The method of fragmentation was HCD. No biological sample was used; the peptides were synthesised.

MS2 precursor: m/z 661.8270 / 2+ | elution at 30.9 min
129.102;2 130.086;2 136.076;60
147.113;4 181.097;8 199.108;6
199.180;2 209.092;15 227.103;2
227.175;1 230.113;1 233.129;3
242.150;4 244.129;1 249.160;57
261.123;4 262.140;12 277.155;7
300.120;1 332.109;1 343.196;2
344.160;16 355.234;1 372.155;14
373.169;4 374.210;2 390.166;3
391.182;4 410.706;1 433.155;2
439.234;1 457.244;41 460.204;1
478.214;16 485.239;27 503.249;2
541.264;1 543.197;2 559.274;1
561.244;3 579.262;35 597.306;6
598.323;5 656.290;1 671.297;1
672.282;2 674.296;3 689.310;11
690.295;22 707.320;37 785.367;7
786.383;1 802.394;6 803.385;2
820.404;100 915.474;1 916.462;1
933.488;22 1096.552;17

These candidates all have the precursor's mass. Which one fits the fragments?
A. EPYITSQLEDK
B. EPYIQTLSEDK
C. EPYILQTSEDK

Candidate C: EPYILQTSEDK. Tally of matched b and y ions: 11 for A, 12 for B and 14 for C.

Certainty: 99%
Assigned peaks:
- y1, 147.113
- y2, 262.140
- y3, 391.182
- y4, 478.214
- y5, 579.262
- y6, 707.320
- y7, 820.404
- y7²⁺, 410.706
- y8, 933.488
- y9, 1096.552
- y10²⁺, 597.306
- b2, 227.103
- b3, 390.166
- b4, 503.249
- y1-H2O, 129.102
- y1-NH3, 130.086
- y2-H2O, 244.129
- y3-H2O, 373.169
- y4-H2O, 460.204
- y6-H2O, 689.310
- y6-NH3, 690.295
- y7-H2O, 802.394
- y7-NH3, 803.385
- y8-H2O, 915.474
- y8-NH3, 916.462
- b2-H2O, 209.092
- b3-H2O, 372.155
- b4-H2O, 485.239
- b5-H2O, 598.323
- a2, 199.108
- internal IL-CO, 199.180
- internal IL, 227.175
- internal QT, 230.113
- internal PY-CO, 233.129
- internal LQ, 242.150
- internal YI-CO, 249.160
- internal PY, 261.123
- internal YI, 277.155
- internal SED, 332.109
- internal LQT, 343.196
- internal ILQ, 355.234
- internal PYI, 374.210
- internal TSED, 433.155
- Imm-Y, 136.076